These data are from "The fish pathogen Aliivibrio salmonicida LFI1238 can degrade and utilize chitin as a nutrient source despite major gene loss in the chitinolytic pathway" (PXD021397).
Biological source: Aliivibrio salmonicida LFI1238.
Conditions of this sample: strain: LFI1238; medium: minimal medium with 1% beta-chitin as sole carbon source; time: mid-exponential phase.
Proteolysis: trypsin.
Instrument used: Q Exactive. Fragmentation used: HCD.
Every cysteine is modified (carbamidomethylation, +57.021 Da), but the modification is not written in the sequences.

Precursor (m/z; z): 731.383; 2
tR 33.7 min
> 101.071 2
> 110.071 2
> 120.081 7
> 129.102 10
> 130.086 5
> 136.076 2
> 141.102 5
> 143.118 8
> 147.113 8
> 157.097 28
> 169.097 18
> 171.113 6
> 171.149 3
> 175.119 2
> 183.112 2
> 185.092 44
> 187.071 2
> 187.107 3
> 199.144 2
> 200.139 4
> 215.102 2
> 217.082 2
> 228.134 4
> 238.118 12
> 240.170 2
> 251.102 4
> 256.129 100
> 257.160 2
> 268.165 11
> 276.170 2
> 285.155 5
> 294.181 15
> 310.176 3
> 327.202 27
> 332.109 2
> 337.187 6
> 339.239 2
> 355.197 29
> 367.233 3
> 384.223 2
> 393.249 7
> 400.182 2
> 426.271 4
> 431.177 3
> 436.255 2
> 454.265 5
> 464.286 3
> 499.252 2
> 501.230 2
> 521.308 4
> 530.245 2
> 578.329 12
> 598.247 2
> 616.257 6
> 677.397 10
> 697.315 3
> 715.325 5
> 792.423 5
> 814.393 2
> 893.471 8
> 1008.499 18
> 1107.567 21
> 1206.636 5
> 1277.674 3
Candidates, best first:
1) SPAVVDTDVGGAVFK (99%)
PTMs: none | Molecular formula: C65H104N16O22 | Monoisotopic mass: 1460.7511 Da | Matched intensity: 89% | Bond coverage: 13 of 14 | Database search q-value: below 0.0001 | Protein's organism: Aliivibrio salmonicida | Observed mass: 1460.751 Da | Residues the ladder does not order: S1-P2
Interpreted peaks: 147.113 = y1, 294.181 = y2, 393.249 = y3, 464.286 = y4, 521.308 = y5, 578.329 = y6, 677.397 = y7, 792.423 = y8, 893.471 = y9, 1008.499 = y10, 1107.567 = y11, 1206.636 = y12, 1277.674 = y13, 185.092 = b2, 256.129 = b3, 355.197 = b4, 454.265 = b5, 129.102 = y1-H2O, 130.086 = y1-NH3, 276.170 = y2-H2O, 238.118 = b3-H2O, 337.187 = b4-H2O, 436.255 = b5-H2O, 157.097 = a2, 228.134 = a3, 327.202 = a4, 426.271 = a5, 141.102 = PA-CO internal, 143.118 = AV-CO internal, 169.097 = PA internal, 171.113 = AV internal, 171.149 = VV-CO internal, 187.107 = VD-CO internal, 199.144 = VV internal, 215.102 = VD internal, 217.082 = DT internal, 268.165 = PAV internal, 285.155 = VGGA internal, 332.109 = DTD internal, 367.233 = PAVV internal, 431.177 = VDTD internal, 120.081 = imm(F)